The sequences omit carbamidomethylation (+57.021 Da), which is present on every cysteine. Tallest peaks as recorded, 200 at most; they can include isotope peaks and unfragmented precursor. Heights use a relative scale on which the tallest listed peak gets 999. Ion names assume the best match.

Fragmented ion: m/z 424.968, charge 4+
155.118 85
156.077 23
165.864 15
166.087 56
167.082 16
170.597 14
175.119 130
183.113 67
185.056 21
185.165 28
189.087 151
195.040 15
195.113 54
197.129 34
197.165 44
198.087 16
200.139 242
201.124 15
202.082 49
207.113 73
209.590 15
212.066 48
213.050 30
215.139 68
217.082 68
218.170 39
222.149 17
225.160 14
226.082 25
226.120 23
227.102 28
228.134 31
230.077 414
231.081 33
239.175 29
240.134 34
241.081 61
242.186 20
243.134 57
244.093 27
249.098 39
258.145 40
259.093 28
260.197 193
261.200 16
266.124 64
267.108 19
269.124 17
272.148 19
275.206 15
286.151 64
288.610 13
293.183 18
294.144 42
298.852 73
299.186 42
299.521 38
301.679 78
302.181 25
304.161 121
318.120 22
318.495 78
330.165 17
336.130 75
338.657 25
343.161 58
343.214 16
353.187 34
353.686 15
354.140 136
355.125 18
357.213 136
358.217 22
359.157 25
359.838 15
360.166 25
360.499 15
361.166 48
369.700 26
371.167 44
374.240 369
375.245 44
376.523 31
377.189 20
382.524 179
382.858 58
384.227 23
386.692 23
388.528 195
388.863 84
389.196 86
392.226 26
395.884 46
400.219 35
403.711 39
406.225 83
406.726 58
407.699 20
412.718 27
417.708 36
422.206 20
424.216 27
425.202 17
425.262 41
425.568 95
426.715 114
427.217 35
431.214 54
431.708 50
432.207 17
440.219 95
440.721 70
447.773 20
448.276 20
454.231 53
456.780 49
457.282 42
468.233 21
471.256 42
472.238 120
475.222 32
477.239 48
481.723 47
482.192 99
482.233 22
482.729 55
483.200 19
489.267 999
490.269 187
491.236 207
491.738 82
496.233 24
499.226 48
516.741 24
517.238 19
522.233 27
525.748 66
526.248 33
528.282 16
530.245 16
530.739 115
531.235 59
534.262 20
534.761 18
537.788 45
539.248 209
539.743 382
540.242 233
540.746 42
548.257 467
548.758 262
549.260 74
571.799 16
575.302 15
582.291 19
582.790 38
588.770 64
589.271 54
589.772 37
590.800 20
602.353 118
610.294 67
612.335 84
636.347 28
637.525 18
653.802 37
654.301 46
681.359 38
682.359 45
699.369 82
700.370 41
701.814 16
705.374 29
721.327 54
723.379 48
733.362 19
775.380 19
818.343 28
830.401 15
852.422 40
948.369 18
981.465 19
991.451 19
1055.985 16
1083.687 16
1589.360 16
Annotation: 260.197 (y2 +IK) | 374.240 (y3 +N) | 489.267 (y4 +D) | 602.353 (y5 +I) | 301.679 (y5²⁺) | 217.082 (b2 +SE) | 354.140 (b3 +H) | 610.294 (b5 +QK) | 723.379 (b6 +L) | 852.422 (b7 +E) | 426.715 (b7²⁺) | 981.465 (b8 +E) | 491.236 (b8²⁺) | 548.257 (b9²⁺ +N) | 242.186 (y2-H2O) | 357.213 (y3-NH3) | 471.256 (y4-H2O) | 472.238 (y4-NH3) | 699.369 (y6-NH3) | 336.130 (b3-H2O) | 705.374 (b6-H2O) | 353.187 (b6-H2O²⁺) | 417.708 (b7-H2O²⁺) | 482.233 (b8-H2O²⁺) | 539.248 (b9-H2O²⁺) | 539.743 (b9-NH3²⁺) | 653.802 (b11-NH3²⁺) | 189.087 (a2) | 200.139 (int. NI-CO) | 202.082 (int. DN-CO) | 215.139 (int. LE-CO) | 226.082 (int. EN-H2O) | 228.134 (int. NI) | 230.077 (int. DN) | 241.081 (int. EE-H2O) | 243.134 (int. LE) | 244.093 (int. EN) | 249.098 (int. EH-H2O) | 259.093 (int. EE) | 266.124 (int. HQ) | 267.108 (int. EH) | 343.161 (int. NID) | 231.081 (int. DN 13C) | 261.200 (y2 13C) | 302.181 (y5²⁺ 13C) | 353.686 (b6-H2O²⁺ 13C) | 358.217 (y3-NH3 13C) | 375.245 (y3 13C) | 427.217 (b7²⁺ 13C) | 490.269 (y4 13C) | 491.738 (b8²⁺ 13C) | 540.242 (b9-NH3²⁺ 13C) | 540.746 (b9-NH3²⁺ 13C2) | 548.758 (b9²⁺ 13C) | 549.260 (b9²⁺ 13C2) | 654.301 (b11-NH3²⁺ 13C) | 700.370 (y6-NH3 13C)
Likeliest peptide: SEHQKLEENIDNIK, near certain
Calculated mass: 1695.8428 Da; Bonds covered: 10 of 13; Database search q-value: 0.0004; From protein: DNA repair protein RAD50 (RAD50, Q92878); Protein positions: 1055-1068; Measured neutral mass: 1695.843 Da; Order taken from the database: S1-E2, Q4-K5, I13-K14

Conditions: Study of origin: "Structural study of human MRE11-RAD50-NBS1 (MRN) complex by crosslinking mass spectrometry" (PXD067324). Material from Homo sapiens was analysed. Recorded for this sample: material: purified recombinant MRN complex with ATM and DNA; strain: Expi293F (expression host); treatment: BS3 crosslinking with 80 bp dsDNA, ATP and ATM; extract: in-gel trypsin digest. The proteins had been digested by trypsin. Note that the instrument was Orbitrap Exploris 480. Charge deconvolution was applied to those fragments whose charge was readable.